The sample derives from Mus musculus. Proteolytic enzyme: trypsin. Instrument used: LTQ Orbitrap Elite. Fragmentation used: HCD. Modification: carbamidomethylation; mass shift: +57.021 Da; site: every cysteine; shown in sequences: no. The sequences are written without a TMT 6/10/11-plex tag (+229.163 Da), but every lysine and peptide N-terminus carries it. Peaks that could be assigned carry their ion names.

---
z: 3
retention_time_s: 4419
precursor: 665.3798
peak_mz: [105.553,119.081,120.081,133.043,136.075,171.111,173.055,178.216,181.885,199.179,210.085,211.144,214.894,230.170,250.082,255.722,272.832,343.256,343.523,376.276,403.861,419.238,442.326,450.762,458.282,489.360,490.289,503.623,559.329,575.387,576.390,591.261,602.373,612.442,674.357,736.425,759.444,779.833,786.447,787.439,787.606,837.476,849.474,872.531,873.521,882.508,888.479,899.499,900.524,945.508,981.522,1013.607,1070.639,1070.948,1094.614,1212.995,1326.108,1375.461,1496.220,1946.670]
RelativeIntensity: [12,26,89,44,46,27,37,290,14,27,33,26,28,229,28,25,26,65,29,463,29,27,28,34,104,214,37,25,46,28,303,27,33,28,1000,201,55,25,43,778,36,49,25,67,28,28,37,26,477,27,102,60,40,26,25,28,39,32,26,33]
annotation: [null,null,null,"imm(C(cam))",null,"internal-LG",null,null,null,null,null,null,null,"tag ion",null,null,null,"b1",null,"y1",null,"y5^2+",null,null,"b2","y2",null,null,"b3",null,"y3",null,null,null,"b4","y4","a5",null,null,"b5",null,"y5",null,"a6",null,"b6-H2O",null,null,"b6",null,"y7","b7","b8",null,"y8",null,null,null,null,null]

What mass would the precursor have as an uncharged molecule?
With 1.00728 as the proton mass, (m/z − 1.00728) × 3 = 1993.118 Da.

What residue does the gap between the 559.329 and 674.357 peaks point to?
It works out to 115.028, which fits aspartate (D) (residue mass 115.027).

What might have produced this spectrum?
LDTDILLGSTCSLK, 99%

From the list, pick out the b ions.
b1, b2, b3, b4, b5, b6, b7 and b8.